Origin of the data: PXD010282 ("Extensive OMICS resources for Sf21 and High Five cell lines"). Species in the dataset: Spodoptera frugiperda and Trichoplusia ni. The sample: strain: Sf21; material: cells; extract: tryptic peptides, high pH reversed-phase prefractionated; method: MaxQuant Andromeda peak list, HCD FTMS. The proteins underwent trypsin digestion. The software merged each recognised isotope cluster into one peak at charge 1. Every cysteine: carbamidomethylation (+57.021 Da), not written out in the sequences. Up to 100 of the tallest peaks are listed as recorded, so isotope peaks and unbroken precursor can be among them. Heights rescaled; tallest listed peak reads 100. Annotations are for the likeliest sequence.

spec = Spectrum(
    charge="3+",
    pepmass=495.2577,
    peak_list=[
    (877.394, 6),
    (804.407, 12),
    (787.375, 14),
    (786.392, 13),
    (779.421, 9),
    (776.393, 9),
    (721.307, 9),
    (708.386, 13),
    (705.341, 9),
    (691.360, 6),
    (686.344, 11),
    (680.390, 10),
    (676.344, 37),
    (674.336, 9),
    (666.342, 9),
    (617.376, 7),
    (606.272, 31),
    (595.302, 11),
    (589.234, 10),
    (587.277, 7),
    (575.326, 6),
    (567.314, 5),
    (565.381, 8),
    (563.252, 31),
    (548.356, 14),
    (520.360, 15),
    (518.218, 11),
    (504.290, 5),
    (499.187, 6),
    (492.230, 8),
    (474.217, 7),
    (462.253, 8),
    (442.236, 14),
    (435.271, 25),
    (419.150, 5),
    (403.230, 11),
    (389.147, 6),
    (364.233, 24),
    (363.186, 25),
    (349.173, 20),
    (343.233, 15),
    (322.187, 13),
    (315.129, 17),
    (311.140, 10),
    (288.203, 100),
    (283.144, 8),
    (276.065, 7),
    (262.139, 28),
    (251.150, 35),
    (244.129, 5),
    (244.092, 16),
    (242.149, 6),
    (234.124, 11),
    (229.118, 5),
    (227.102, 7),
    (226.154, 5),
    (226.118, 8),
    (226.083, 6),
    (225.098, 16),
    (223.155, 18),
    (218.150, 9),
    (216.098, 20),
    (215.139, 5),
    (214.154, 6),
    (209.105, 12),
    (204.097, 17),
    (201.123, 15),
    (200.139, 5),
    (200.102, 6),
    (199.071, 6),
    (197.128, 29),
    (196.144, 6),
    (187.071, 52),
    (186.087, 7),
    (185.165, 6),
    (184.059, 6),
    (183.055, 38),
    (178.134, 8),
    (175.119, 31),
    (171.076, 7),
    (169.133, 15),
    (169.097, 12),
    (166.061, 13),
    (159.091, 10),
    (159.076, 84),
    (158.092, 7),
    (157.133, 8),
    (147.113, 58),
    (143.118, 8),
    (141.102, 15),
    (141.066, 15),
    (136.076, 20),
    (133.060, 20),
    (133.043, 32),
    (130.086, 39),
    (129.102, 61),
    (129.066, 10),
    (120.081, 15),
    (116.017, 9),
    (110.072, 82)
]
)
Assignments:
110.072  imm(H)
129.102  y1-H2O
147.113  y1
130.086  y1-NH3
133.043  imm(C(cam))
606.272  y5
262.139  y2
363.186  y3
435.271  b4
364.233  b3
520.360  a5
548.356  b5
322.187  int. LHA
708.386  b6
680.390  a6
705.341  y6
779.421  b7
492.230  y4
474.217  y4-H2O
244.129  y2-H2O
Interpretation: LLHALCAVNETDK (0.98)
Mods: only the fixed ones | Monoisotopic mass: 1482.7501 Da | Share of listed intensity explained: 31% | Bonds covered: 10 of 12 | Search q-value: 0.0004 | Source protein: Mitochondrial ribonuclease P catalytic subunit (LOC118267521, A0A9R0D253) | Position in protein: 160-172 | Observed mass: 1482.751 Da